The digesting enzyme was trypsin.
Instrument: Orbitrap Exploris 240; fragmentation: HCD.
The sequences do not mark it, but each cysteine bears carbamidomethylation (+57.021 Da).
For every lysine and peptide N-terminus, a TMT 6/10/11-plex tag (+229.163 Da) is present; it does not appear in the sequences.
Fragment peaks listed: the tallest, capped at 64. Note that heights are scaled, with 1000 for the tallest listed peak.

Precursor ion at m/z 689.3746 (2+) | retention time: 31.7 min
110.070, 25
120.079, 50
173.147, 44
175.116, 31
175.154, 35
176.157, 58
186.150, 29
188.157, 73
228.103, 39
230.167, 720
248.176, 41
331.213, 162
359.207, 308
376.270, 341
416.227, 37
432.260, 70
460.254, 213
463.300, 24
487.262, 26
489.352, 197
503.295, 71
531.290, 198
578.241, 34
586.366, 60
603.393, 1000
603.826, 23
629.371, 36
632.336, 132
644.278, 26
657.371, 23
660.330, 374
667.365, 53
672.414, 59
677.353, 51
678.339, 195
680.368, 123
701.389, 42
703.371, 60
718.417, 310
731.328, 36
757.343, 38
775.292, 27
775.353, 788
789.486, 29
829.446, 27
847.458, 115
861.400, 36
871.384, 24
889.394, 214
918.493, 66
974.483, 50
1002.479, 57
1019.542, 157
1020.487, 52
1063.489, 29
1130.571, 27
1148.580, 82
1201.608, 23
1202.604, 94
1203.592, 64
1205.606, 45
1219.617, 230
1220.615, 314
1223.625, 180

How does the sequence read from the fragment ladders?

For precursor m/z 689.3746 and charge 2+: neutral mass 1376.735 Da.

y ions read from the C-terminal end; the starting point is water plus a proton (19.018):
y1 376.270: +357.252 = K(+229.16)
y2 489.352: +113.082 = L/I
y3 603.393: +114.041 = N
y4 718.417: +115.024 = tentatively D
y5 847.458: +129.041 = E
y6 918.493: +71.035 = A
y7 1019.542: +101.049 = T
MH+ exceeds the last y ion by 358.20, corresponding to E with the terminal +229.16

b ladder, starting at 1.007 for a proton, read from the N-terminus:
b1 359.207: +358.200 = E with the terminal +229.16
b2 460.254: +101.047 = T
b3 531.290: +71.036 = A
b4 660.330: +129.040 = E
b5 775.353: +115.023 = tentatively D
b6 889.394: +114.041 = N
b7 1002.479: +113.085 = L/I
MH+ - H2O - last b ion: 357.25 = K(+229.16)

Sequence with mass gaps: ETAE[115.023]NLK. L stands for leucine or isoleucine, which have the same mass.

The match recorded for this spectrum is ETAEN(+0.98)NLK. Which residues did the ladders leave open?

115.023: N(+0.98), 115.027 by calculation
Whole peptide: calculated 1376.755 Da, measured 1376.735.

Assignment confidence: secure
What each peak is: {"cleaved tag": 230.167, "a1": 331.213, "b1": 359.207, "y1": 376.270, "a2": 432.260, "b2": 460.254, "y2": 489.352, "a3": 503.295, "b3": 531.290, "y3-NH3": 586.366, "y3": 603.393, "a4": 632.336, "b4": 660.330, "precursor-H2O++": 680.368, "y4-NH3": 701.389, "y4": 718.417, "b5-H2O": 757.343, "b5": 775.353, "y5-H2O": 829.446, "y5": 847.458, "a6": 861.400, "b6-H2O": 871.384, "b6": 889.394, "y6": 918.493, "a7": 974.483, "b7": 1002.479, "y7": 1019.542}